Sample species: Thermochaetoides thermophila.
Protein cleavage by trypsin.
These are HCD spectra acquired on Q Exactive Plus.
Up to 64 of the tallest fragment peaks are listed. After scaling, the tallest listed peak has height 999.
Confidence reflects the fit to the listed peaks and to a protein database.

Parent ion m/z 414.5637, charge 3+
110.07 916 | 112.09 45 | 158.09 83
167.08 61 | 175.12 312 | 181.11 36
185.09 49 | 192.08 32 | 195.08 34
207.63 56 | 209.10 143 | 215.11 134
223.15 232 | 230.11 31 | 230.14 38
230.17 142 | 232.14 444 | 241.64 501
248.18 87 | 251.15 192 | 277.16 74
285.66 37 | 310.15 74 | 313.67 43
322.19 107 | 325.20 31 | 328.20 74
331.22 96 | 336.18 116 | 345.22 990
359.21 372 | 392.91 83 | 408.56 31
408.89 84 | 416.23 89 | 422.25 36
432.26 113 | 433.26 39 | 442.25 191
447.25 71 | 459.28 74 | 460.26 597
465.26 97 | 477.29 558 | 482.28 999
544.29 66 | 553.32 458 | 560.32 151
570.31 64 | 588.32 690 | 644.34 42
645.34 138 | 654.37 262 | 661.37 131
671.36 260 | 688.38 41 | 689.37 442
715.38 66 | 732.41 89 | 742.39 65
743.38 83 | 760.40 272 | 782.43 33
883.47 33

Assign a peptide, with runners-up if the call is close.
#1 (+229.16)-ETQTAHIGR, probability 99%

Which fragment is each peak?
y4 (482.28), y3 (345.22), imm H (110.07), b3 (588.32), b2 (460.26), y4^2+ (241.64), y5 (553.32), y2 (232.14), b4 (689.37), b1 (359.21), y1 (175.12), b5 (760.40), y6 (654.37), b4-H2O (671.36), internal-HI-CO (223.15), internal-HI (251.15), a3 (560.32), internal-AH (209.10), intact tag (230.17), y2-NH3 (215.11), a4 (661.37), a2 (432.26), internal-AHI (322.19), y4-NH3 (465.26), a1 (331.22), a5 (732.41), precursor-NH3^3+ (408.89), b5-NH3 (743.38), y1-NH3 (158.09), y3-NH3 (328.20), y5^2+ (277.16), internal-TAH (310.15), b5-H2O (742.39), b3-H2O (570.31), imm R-NH3 (112.09), internal-AH-CO (181.11), y8 (883.47), y7 (782.43), internal-TQ (230.11), precursor-H2O^3+ (408.56)

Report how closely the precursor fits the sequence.
Using the theoretical m/z of 414.5648, one obtains an error of -2.7 ppm.

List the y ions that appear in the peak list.
y1, y2, y3, y4, y5, y6, y7 and y8.

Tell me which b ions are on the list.
b1, b2, b3, b4 and b5.